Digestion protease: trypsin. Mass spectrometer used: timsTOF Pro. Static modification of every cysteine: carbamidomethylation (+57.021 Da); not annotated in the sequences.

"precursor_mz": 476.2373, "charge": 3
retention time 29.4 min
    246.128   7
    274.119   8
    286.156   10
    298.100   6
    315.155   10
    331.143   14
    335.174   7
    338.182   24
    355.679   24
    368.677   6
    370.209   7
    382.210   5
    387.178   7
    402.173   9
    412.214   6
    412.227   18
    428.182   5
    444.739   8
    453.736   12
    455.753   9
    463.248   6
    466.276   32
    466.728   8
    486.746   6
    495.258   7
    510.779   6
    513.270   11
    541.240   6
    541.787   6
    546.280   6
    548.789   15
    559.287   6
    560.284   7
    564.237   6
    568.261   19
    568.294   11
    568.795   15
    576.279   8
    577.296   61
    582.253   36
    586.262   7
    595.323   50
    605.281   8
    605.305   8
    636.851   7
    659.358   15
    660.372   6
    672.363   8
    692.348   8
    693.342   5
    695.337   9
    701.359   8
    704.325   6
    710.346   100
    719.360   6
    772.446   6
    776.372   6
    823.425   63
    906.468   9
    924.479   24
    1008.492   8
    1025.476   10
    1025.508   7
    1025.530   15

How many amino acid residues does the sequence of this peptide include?
The peptide has 12 residues.

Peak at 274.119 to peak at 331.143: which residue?
Gap: 57.024 | Match: glycine (G) | Residue mass: 57.021

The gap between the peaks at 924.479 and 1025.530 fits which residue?
Subtraction gives 101.051, which matches the residue mass of threonine (T) (101.048).

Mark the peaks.
466.276,y3
595.323,y4
710.346,y5
355.679,y5^2
823.425,y6
412.214,y6^2
924.479,y7
1025.530,y8
513.270,y8^2
548.789,y9^2
577.296,y10^2
274.119,b2
331.143,b3
402.173,b4
692.348,y5-18
906.468,y7-18
453.736,y7-18^2
1008.492,y8-17
568.294,y10-18^2
586.262,b6-18
246.128,a2
564.237,internal-DEYR
568.795,y10-18^2+i

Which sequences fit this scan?
CIGATTLDEYRK, 0.99